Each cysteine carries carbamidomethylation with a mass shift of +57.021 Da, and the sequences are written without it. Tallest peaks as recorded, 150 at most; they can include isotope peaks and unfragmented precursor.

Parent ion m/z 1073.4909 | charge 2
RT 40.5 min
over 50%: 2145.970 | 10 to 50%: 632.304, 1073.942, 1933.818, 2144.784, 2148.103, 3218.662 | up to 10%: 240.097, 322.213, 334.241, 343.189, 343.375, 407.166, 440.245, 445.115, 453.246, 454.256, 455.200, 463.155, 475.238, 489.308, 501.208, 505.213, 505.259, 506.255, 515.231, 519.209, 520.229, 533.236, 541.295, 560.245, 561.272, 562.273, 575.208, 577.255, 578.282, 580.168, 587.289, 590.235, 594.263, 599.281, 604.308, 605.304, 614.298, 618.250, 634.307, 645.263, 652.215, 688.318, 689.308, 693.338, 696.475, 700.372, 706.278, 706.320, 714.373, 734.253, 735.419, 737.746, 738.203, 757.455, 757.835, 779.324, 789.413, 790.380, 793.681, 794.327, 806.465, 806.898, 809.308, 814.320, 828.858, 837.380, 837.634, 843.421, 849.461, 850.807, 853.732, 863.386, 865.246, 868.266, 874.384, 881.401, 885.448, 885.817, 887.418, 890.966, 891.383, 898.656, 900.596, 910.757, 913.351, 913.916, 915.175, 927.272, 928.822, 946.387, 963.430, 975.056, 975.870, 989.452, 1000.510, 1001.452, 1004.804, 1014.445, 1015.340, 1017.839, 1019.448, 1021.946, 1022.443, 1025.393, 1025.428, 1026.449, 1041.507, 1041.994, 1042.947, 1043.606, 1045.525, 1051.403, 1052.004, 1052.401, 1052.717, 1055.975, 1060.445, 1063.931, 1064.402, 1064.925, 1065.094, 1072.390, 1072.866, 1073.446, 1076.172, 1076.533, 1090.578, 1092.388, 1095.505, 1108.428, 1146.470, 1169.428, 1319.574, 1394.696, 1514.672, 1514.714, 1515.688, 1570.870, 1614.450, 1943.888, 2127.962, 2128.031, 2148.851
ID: LVTCSAPTGISNGYM(+15.99)TNTDK (fairly high, 90%)
Mods: oxidation on M15; Formula: C88H144N24O34S2; Calculated mass: 2144.9718 Da; Precursor error: -2.1 ppm; Matched intensity: 40%; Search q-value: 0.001; Order not fixed by the main ion series: L1-V2, T3-S5, P7-G9, S11-M15, T16-K20
Fragment matches:
578.282 → y(5)
1146.470 → y(10)
1514.672 → y(14)
757.835 → y(14) 2+
1933.818 → y(18)
561.272 → b(5)
632.304 → b(6)
887.418 → b(9)
1000.510 → b(10)
881.401 → y(8)-CH4SO
614.298 → b(6)-H2O
604.308 → a(6)
2145.970 → p
562.273 → b(5) iso1
1515.688 → y(14) iso1

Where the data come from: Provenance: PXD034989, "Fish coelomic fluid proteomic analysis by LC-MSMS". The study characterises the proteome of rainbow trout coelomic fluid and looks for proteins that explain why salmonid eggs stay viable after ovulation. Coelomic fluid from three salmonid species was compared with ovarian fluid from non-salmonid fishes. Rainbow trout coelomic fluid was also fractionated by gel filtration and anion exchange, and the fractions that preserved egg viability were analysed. The protein sample was treated with trypsin for digestion. The mass spectrometer used for acquisition was timsTOF Pro.